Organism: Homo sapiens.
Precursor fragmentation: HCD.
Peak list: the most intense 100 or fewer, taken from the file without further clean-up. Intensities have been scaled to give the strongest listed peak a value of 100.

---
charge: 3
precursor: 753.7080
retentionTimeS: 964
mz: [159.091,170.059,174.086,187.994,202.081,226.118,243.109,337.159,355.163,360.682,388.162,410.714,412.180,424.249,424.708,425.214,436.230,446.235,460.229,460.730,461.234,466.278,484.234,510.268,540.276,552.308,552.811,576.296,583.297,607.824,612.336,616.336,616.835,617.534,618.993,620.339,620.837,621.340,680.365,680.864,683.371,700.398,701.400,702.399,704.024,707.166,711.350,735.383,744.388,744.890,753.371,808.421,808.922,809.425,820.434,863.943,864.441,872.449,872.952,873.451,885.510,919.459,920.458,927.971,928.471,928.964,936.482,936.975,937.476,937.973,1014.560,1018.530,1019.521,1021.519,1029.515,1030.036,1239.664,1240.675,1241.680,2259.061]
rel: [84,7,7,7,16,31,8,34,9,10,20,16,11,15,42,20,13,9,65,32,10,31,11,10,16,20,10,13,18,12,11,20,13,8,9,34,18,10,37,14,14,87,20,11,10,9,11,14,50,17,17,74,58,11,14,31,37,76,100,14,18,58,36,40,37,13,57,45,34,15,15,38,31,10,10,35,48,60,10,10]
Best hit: NSWQQQQQQQQQPRPPPR
Assignment confidence: 99%
Molecular formula: C95H147N35O30
Cleavages seen: 10 of 17
Source protein: Tensin-1 (TNS1, Q9HBL0)
Residues: 773-790
Species: Homo sapiens
Order taken from the database: N1-S2, Q12-R14, P15-R18
Peak labels: 159.091 -> imm(W), 174.086 -> a2, 202.081 -> b2, 388.162 -> b3, 424.249 -> y7²⁺, 466.278 -> y4, 552.308 -> y9²⁺, 552.811 -> y9²⁺ M+1, 607.824 -> y10-NH3²⁺, 616.336 -> y10²⁺, 616.835 -> y10²⁺ M+1, 680.365 -> y11²⁺, 680.864 -> y11²⁺ M+1, 744.388 -> y12²⁺, 744.890 -> y12²⁺ M+1, 808.421 -> y13²⁺, 808.922 -> y13²⁺ M+1, 809.425 -> y13²⁺ M+2, 863.943 -> y14-NH3²⁺, 864.441 -> y14-NH3²⁺ M+1, 872.449 -> y14²⁺, 872.952 -> y14²⁺ M+1, 873.451 -> y14²⁺ M+2, 927.971 -> y15-NH3²⁺, 928.471 -> y15-NH3²⁺ M+1, 936.482 -> y15²⁺, 1029.515 -> y16²⁺